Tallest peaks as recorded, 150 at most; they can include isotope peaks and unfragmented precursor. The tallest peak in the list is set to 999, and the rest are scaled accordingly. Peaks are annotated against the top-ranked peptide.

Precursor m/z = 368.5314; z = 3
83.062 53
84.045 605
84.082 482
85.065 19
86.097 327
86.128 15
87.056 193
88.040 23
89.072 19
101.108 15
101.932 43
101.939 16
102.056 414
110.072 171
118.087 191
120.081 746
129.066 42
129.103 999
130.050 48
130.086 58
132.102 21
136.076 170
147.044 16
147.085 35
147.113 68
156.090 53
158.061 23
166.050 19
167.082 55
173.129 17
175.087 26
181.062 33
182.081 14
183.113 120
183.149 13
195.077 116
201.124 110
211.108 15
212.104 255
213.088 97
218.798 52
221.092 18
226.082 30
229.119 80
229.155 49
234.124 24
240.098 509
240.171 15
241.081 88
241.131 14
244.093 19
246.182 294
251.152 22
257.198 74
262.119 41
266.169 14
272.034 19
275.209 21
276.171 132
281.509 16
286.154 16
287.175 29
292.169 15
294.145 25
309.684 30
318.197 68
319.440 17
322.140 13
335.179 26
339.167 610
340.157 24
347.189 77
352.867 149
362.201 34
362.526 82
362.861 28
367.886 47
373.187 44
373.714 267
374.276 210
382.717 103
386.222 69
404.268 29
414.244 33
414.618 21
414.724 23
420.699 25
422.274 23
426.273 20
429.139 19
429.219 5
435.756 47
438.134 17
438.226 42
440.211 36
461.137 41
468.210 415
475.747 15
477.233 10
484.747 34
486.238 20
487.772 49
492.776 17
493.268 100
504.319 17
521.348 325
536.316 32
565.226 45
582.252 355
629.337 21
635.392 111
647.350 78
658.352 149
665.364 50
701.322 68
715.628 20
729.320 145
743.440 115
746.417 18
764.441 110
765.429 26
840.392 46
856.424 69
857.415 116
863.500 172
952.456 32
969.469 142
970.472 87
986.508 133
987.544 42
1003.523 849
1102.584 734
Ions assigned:
y1	118.087
y2	246.182
y3	374.276
y4	521.348
y5	635.392
y5++	318.197
y6	764.441
y6++	382.717
y7	863.500
b2	241.081
b3	340.157
b8	986.508
y2-NH3	229.155
y4-NH3	504.319
y5-NH3++	309.684
y6-H2O	746.417
y6-H2O++	373.714
y8-H2O++	487.772
b3-H2O	322.140
b5-H2O	565.226
b7-H2O	840.392
b7-H2O++	420.699
b8-NH3	969.469
b8-H2O++	484.747
a1	84.045
a2	213.088
precursor-H2O+++	362.526
internal-FKK	404.268
Imm-K-NH3	84.082
Imm-N	87.056
Imm-K	101.108
Imm-E	102.056
Imm-F	120.081
precursor-H2O+++ isotope	362.861
b8-NH3 isotope	970.472
Peptide: (-17.03)-QEVENFKKV - secure
PTMs: cyclisation to pyroglutamate on the N-terminus
Mass error: +5.9 ppm
Explained intensity: 37%
Protein: La-related protein 1 (LARP1, Q6PKG0)
Order taken from the database: Q1-E2

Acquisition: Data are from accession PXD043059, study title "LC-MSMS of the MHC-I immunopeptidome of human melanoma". In terms of species, the sample is from Homo sapiens. The samples were not digested with a protease. Note that the instrument was orbitrap.